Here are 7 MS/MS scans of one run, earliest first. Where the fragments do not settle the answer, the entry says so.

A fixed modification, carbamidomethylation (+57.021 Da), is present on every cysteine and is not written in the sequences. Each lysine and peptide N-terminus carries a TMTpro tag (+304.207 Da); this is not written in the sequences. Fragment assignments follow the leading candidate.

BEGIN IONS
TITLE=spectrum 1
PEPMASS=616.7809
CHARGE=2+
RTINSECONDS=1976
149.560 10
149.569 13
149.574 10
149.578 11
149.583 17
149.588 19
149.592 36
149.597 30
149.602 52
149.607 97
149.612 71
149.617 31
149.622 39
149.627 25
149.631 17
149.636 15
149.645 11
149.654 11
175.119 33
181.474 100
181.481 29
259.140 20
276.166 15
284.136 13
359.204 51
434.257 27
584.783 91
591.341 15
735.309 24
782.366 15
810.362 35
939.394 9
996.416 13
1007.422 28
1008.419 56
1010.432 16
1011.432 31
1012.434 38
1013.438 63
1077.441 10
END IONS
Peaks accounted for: 175.119 y1, 276.166 y2, 434.257 b1, 810.362 b4, 259.140 y2-NH3, 359.204 y3-CH4SO, 735.309 y6-CH4SO, 939.394 b5-H2O, 782.366 a4, 584.783 precursor-CH4SO²⁺
ID: ECTDM(ox)TR
Chance of being right: 90%

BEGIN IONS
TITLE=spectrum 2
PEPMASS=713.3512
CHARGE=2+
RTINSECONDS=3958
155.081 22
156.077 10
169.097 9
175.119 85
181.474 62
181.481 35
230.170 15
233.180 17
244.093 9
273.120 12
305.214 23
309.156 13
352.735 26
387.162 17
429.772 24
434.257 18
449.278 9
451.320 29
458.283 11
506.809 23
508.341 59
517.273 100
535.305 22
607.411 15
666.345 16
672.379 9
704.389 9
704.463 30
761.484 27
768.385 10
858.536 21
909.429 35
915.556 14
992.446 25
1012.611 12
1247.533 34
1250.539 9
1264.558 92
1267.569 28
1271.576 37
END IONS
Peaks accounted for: 175.119 y1, 517.273 y4, 992.446 y8, 434.257 b1, 535.305 b2, 666.345 b3, 909.429 b5, 273.120 y2-NH3, 387.162 y3-NH3, 305.214 tag ion
ID: ETMQDLNDR
Chance of being right: 99%

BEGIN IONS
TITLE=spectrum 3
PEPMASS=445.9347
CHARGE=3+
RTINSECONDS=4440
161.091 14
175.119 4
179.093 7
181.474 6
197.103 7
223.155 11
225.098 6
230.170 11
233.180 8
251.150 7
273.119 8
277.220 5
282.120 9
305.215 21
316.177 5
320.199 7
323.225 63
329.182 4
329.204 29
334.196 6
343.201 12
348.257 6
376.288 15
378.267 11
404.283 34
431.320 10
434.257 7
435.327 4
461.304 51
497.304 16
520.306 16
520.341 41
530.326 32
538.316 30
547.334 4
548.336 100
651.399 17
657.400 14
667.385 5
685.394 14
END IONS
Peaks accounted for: 651.399 y3, 548.336 b3, 685.394 b4, 343.201 b4²⁺, 530.326 b3-H2O, 667.385 b4-H2O, 334.196 b4-H2O²⁺, 348.257 a1, 520.341 a3, 657.400 a4, 305.215 tag ion
ID: AATHAEK
Chance of being right: 55%

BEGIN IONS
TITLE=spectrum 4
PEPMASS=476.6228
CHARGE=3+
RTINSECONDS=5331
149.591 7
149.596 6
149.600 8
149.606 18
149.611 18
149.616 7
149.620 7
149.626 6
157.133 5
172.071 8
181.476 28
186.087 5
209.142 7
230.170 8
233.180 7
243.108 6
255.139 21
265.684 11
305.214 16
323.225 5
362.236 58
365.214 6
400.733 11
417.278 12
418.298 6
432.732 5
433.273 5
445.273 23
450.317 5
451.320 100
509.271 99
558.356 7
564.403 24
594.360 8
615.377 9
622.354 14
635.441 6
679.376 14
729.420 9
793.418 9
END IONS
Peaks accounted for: 451.320 y1, 564.403 y2, 635.441 y3, 362.236 b1, 509.271 b2, 622.354 b3, 679.376 b4, 793.418 b5, 445.273 b2-CH4SO, 558.356 b3-CH4SO, 615.377 b4-CH4SO, 729.420 b5-CH4SO, 594.360 a3, 172.071 internal-GN, 186.087 internal-NA, 243.108 internal-GNA, 305.214 tag ion
ID: GM(ox)LGNAIK
Chance of being right: 99%

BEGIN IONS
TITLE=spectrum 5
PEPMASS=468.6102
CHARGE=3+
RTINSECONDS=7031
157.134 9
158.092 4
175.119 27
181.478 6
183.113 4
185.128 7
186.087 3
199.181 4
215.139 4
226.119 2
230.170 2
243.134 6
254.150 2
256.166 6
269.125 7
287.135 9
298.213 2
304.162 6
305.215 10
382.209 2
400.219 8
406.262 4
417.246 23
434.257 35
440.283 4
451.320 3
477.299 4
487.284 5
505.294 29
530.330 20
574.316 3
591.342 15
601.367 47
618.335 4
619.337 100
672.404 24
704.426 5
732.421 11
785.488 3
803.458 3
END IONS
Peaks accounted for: 175.119 y1, 304.162 y2, 417.246 y3, 530.330 y4, 601.367 y5, 672.404 y6, 785.488 y7, 434.257 b1, 505.294 b2, 619.337 b3, 732.421 b4, 803.458 b5, 158.092 y1-NH3, 287.135 y2-NH3, 400.219 y3-NH3, 487.284 b2-H2O, 406.262 a1, 477.299 a2, 591.342 a3, 704.426 a4, 157.134 internal-LA-CO, 185.128 internal-LA, 186.087 internal-AN, 215.139 internal-IE-CO, 243.134 internal-IE, 256.166 internal-LAA, 298.213 internal-AII, 305.215 tag ion
ID: EANLAAIIER
Chance of being right: 99%

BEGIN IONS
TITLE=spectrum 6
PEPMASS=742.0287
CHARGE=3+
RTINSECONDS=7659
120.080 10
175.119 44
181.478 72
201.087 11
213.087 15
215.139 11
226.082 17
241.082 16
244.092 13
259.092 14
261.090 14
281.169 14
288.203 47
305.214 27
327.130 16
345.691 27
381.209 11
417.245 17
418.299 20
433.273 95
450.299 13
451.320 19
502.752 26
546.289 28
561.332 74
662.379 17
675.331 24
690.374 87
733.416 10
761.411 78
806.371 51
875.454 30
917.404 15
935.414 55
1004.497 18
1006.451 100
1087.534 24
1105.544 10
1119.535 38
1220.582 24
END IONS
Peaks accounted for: 175.119 y1, 288.203 y2, 417.245 y3, 546.289 y4, 675.331 y5, 806.371 y6, 935.414 y7, 1006.451 y8, 1119.535 y9, 1220.582 y10, 433.273 b1, 561.332 b2, 690.374 b3, 761.411 b4, 875.454 b5, 1004.497 b6, 1105.544 b7, 917.404 y7-H2O, 1087.534 b7-H2O, 662.379 a3, 733.416 a4, 201.087 internal-EA, 215.139 internal-TL, 226.082 internal-NE-H2O, 241.082 internal-EE-H2O, 244.092 internal-NE, 259.092 internal-EE, 261.090 internal-EM, 305.214 tag ion
ID: QQEANETLAEMEEELR
Chance of being right: 99%

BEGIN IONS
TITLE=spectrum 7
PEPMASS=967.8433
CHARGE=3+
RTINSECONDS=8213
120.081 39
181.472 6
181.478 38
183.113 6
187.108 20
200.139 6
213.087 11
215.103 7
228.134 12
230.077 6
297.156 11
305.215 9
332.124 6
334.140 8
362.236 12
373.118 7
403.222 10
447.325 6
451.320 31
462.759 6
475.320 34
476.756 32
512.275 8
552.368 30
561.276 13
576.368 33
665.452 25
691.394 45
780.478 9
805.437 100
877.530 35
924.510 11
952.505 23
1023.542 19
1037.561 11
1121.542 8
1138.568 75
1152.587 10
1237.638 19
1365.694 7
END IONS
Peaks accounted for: 451.320 y1, 552.368 y2, 665.452 y3, 780.478 y4, 877.530 y5, 1037.561 y6, 1152.587 y7, 362.236 b1, 475.320 b2, 576.368 b3, 691.394 b4, 805.437 b5, 952.505 b6, 1023.542 b7, 1138.568 b8, 1237.638 b9, 1365.694 b10, 1121.542 b8-NH3, 447.325 a2, 924.510 a6, 187.108 internal-VS, 200.139 internal-VQ-CO, 213.087 internal-PD, 215.103 internal-DV, 228.134 internal-VQ, 230.077 internal-DN, 334.140 internal-FAD, 373.118 internal-DCP, 120.081 Imm-F, 305.215 tag ion
ID: GLTDNFADVQVSVVDCPDLTK
Chance of being right: 99%

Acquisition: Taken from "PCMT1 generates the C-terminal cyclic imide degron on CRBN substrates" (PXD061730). Organisms in this study: Homo sapiens and Mus musculus. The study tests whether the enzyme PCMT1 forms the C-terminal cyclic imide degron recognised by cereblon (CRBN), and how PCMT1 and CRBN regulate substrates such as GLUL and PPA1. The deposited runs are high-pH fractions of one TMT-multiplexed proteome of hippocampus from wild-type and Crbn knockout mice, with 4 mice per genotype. Sample conditions: run type: fraction series; material: hippocampus; tmt channels: wild type and Crbn knockout mice (4 each); fraction: 4. Digestion of the proteins employed trypsin. MS/MS on Orbitrap Eclipse, fragmentation by HCD.